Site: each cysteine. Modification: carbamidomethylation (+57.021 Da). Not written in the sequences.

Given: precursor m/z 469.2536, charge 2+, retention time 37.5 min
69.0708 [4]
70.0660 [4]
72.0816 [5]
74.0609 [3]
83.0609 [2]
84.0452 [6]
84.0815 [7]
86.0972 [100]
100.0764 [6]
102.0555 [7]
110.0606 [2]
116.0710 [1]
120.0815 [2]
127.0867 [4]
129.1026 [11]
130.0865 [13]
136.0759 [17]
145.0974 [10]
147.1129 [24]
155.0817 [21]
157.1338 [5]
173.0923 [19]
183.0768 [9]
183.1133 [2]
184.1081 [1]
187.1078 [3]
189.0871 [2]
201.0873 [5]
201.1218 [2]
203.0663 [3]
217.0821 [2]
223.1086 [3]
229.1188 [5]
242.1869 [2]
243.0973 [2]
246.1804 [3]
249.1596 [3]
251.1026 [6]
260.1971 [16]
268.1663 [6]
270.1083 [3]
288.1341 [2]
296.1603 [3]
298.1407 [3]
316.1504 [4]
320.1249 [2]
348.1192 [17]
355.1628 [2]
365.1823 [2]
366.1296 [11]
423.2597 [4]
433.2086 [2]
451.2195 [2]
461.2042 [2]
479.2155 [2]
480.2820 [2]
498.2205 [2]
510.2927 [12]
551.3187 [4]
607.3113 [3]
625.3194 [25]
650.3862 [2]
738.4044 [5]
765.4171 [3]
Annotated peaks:
m/z 147.1129: y1 +K
m/z 246.1804: y2 +V
m/z 480.2820: y4 +SF
m/z 551.3187: y5 +A
m/z 650.3862: y6 +V
m/z 765.4171: y7 +D
m/z 173.0923: b2 +AT
m/z 129.1026: y1-H2O
m/z 130.0865: y1-NH3
m/z 155.0817: b2-H2O
m/z 270.1083: b3-H2O
m/z 145.0974: a2
m/z 298.1407: internal TDV-H2O
m/z 316.1504: internal TDV
m/z 72.0816: imm V
m/z 74.0609: imm T
m/z 84.0815: imm K-NH3
m/z 120.0815: imm F
Best candidate: ATDVASFVK (confidence 99%)
Modifications: none
Matched intensity: 30%
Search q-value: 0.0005
Source protein: mitogen-activated protein kinase kinase (MAP2K6, A0ABI7ZJ61)
Protein positions: 368-376
Precursor neutral mass: 936.493 Da

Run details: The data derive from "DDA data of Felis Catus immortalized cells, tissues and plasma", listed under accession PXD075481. The origin of the sample is Felis catus. Conditions of this sample: material: brain tissue; health: healthy. The protease here was trypsin. Fragmentation was carried out by HCD, with Q Exactive HF as the instrument.